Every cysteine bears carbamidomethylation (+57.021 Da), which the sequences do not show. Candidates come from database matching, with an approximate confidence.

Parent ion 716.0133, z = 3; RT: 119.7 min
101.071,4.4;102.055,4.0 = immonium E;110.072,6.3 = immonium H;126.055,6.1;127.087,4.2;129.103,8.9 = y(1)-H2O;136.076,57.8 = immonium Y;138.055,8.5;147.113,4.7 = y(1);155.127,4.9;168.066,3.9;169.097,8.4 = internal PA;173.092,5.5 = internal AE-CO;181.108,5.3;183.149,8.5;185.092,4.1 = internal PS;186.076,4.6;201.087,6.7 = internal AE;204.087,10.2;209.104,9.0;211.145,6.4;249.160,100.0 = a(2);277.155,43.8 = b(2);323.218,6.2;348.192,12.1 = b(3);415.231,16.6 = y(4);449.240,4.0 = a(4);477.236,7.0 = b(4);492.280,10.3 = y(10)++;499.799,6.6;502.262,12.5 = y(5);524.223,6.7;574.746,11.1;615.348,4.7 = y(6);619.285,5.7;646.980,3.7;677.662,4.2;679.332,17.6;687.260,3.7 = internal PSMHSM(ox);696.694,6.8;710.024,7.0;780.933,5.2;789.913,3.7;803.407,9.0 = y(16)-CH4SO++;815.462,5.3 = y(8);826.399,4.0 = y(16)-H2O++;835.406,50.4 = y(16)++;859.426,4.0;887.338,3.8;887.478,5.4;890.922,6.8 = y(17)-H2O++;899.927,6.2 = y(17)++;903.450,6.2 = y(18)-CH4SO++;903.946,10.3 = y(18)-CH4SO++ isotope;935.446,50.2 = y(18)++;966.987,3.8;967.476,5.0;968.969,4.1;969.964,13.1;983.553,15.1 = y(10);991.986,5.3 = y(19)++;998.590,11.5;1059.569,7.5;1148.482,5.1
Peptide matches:
* YIAEPSMHSM(ox)PAVTLSPNGK | moderate, 65%
* YIAEPSM(ox)HSMPAVTLSPNGK | very weak, 35%
Source protein: Pre-mRNA-processing factor 17 (CDC40, O60508)
Neutral mass: 2145.018 Da

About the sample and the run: Taxonomy: Homo sapiens. Sample conditions: material: cells; strain: 143B.TK- and its rho0 derivative (mixed); method: SILAC labelling, Q Exactive; silac mix: rho0 cells versus parental 143B.TK- cells. The sample was digested using trypsin. The method of fragmentation was HCD.